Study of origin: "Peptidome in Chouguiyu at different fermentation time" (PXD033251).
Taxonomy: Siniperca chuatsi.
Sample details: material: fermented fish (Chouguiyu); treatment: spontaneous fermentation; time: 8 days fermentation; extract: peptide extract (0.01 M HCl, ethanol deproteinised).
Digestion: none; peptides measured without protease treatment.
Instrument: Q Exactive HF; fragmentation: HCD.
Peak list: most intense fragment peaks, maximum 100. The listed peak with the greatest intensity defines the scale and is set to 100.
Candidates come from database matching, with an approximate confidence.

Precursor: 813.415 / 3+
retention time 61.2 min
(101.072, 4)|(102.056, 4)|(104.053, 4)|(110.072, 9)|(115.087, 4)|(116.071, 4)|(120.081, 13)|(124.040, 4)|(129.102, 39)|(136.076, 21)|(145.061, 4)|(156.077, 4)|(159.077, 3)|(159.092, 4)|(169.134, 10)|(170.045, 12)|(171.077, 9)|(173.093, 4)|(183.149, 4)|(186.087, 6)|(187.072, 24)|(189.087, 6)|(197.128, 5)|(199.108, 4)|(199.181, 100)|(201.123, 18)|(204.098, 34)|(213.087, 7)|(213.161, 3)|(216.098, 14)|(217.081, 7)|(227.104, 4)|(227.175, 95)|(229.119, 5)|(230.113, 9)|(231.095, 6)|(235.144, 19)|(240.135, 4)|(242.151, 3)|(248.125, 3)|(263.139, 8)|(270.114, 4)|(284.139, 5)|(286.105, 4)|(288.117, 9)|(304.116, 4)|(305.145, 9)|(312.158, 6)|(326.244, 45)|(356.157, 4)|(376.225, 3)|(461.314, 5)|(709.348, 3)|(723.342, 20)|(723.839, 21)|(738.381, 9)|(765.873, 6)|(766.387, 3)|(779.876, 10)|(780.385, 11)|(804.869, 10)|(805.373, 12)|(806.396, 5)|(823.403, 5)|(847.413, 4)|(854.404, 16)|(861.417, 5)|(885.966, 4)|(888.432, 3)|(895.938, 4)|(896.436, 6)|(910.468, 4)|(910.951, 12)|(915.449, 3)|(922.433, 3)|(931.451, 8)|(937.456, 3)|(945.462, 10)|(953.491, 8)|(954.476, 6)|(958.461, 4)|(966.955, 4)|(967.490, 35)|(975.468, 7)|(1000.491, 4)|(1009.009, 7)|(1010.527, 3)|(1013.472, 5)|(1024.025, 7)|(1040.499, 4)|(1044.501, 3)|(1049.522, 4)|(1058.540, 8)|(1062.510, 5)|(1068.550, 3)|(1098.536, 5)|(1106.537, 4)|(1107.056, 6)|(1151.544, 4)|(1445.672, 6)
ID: LIVYPWTQRHFSSFGNISTNA - fairly high
Modifications: none; Molecular formula: C113H164N30O31; Share of listed intensity explained: 54%; Bond coverage: 8 of 20; Neutral mass: 2437.223 Da
Assigned peaks: a2 = 199.181 | b2 = 227.175 | b3 = 326.244 | b16^2 = 967.490 | y2 = 204.098 | y2-NH3 = 187.072 | immonium Y = 136.076 | internal-VY-CO = 235.144 | internal-IS = 201.123 | internal-TN = 216.098 | immonium F = 120.081 | immonium H = 110.072 | y3-NH3 = 288.117 | internal-TQ = 230.113 | y3 = 305.145 | internal-ST-H2O = 171.077 | internal-VY = 263.139 | b18-H2O^2 = 1058.540 | y17^2 = 975.468 | b17^2 = 1024.025 | internal-ST = 189.087 | y2-H2O = 186.087 | internal-PW = 284.139 | immonium W = 159.092 | b15^2 = 910.468 | y17-NH3^2 = 966.955 | y19^2 = 1106.537 | immonium Q = 101.072 | internal-IV = 213.161 | internal-IVY = 376.225